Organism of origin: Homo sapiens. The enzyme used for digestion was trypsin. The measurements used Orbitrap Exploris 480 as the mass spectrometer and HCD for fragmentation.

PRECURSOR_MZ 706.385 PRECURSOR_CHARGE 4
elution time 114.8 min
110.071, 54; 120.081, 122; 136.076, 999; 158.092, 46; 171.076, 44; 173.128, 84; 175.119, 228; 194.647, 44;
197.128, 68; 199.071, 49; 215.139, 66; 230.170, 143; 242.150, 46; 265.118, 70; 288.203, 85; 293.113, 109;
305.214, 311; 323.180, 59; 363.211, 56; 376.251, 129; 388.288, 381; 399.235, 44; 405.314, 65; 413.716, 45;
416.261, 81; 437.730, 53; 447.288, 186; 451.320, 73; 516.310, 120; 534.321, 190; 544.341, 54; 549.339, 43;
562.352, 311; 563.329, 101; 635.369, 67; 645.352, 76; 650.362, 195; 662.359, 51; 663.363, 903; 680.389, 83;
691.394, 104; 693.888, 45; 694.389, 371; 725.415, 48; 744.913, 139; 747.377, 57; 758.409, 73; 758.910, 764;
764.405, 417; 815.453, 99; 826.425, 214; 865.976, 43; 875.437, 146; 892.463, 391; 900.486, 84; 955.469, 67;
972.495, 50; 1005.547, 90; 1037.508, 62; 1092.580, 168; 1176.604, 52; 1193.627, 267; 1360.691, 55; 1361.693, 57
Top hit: (tmtpro)-AASEYEK(tmtpro)EITSLQNSFQLR (99%)
Chemical formula: C112[13C]14H202N28[15N]4O40
Monoisotopic mass: 2821.5107 Da
Share of listed intensity explained: 82%
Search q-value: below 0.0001
Protein: Sarcolemmal membrane-associated protein (SLMAP, Q14BN4)
Location: 622-640
Species: Homo sapiens
Fragment ions:
110.071, 54 <?>; 120.081, 122 <Imm-F>; 136.076, 999 <Imm-Y>; 158.092, 46 <y1-NH3>; 171.076, 44 <?>; 173.128, 84 <?>; 175.119, 228 <y1>; 194.647, 44 <?>;
197.128, 68 <internal IT-H2O>; 199.071, 49 <?>; 215.139, 66 <internal IT>; 230.170, 143 <?>; 242.150, 46 <internal LQ>; 265.118, 70 <internal EY-CO>; 288.203, 85 <y2>; 293.113, 109 <internal EY>;
305.214, 311 <whole tag>; 323.180, 59 <?>; 363.211, 56 <?>; 376.251, 129 <b1>; 388.288, 381 <?>; 399.235, 44 <y3-NH3>; 405.314, 65 <?>; 413.716, 45 <?>;
416.261, 81 <y3>; 437.730, 53 <y7-H2O++>; 447.288, 186 <b2>; 451.320, 73 <?>; 516.310, 120 <b3-H2O>; 534.321, 190 <b3>; 544.341, 54 <internal EK(tmtpro)-H2O>; 549.339, 43 <?>;
562.352, 311 <internal EK(tmtpro)>; 563.329, 101 <y4>; 635.369, 67 <a4>; 645.352, 76 <b4-H2O>; 650.362, 195 <y5>; 662.359, 51 <?>; 663.363, 903 <b4>; 680.389, 83 <?>;
691.394, 104 <internal EK(tmtpro)E>; 693.888, 45 <?>; 694.389, 371 <b7++>; 725.415, 48 <internal YEK(tmtpro)>; 744.913, 139 <?>; 747.377, 57 <y6-NH3>; 758.409, 73 <?>; 758.910, 764 <b8++>;
764.405, 417 <y6>; 815.453, 99 <b9++>; 826.425, 214 <b5>; 865.976, 43 <b10++>; 875.437, 146 <y7-NH3>; 892.463, 391 <y7>; 900.486, 84 <b11-H2O++>; 955.469, 67 <b6>;
972.495, 50 <?>; 1005.547, 90 <y8>; 1037.508, 62 <?>; 1092.580, 168 <y9>; 1176.604, 52 <y10-NH3>; 1193.627, 267 <y10>; 1360.691, 55 <?>; 1361.693, 57 <?>